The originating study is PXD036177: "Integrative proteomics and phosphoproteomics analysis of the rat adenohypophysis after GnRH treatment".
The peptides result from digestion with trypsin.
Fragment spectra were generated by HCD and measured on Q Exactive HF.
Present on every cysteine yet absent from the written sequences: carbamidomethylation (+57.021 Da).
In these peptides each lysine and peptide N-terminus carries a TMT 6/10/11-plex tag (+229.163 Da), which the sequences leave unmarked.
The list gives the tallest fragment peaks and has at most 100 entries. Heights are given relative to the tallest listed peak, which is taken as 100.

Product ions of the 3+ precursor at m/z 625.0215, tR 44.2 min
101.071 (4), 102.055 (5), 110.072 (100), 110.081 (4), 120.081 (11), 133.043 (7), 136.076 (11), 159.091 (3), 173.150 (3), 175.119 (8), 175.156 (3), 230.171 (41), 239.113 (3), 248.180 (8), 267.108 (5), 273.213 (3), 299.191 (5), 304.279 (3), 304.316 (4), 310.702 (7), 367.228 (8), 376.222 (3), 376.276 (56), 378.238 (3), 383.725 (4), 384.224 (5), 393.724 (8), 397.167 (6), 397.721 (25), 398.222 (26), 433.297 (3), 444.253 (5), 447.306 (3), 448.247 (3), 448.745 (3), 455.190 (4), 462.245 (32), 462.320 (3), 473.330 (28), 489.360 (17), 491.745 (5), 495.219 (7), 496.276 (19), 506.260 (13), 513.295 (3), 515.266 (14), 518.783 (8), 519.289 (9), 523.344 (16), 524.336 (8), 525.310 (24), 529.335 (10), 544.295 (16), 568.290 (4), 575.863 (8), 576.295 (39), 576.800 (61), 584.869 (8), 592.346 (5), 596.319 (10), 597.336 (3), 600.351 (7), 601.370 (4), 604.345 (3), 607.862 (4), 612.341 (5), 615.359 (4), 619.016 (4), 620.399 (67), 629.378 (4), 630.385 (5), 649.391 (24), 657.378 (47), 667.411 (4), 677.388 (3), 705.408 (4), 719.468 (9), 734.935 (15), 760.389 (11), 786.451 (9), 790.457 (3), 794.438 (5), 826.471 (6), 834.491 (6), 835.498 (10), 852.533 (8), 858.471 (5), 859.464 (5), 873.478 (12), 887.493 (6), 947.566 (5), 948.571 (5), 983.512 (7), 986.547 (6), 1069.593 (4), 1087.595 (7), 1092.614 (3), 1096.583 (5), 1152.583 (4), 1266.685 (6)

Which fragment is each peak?
376.276 y1+; 489.360 y2+; 649.391 y3+; 786.451 y4+; 393.724 y4++; 887.493 y5+; 444.253 y5++; 600.351 b3+; 760.389 b4+; 873.478 b5+; 986.547 b6+; 1087.595 b7+; 1069.593 b7-H2O+; 619.016 prec-H2O+++; 101.071 imm Q; 102.055 imm E; 110.072 imm H; 133.043 imm C(cam); 230.171 cleaved tag

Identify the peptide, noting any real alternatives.
  QLECLLTHCIK [0.99]
Probable second peptide in the scan: ENALHELDVPFK (3+), giving 523.344 y2+; 544.295 b3+; 620.399 y3+; 657.378 b4+; 719.468 y4+; 794.438 b5+; 834.491 y5+